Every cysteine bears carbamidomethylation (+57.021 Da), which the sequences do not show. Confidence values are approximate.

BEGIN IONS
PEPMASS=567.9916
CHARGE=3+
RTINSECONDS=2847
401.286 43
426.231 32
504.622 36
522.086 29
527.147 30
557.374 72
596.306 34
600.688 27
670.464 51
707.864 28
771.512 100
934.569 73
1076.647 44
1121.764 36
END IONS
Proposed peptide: ATPEQVAAYTLK[Formyl]LLR (0.40)
Precursor neutral mass: 1700.953 Da
Annotated peaks: y(6) 771.512, y(7) 934.569, y(4) 557.374, y(5) 670.464, y(9) 1076.647, y(3) 401.286, internal-PEQVAA 596.306

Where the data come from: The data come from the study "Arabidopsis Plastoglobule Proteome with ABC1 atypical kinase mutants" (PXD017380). Organism of origin: Arabidopsis thaliana. Sample details: strain: Col-0; time: 2.5 weeks growth; medium: soil, 16 hour photoperiod. Enzymatic digestion was performed using trypsin. The data come from Q Exactive.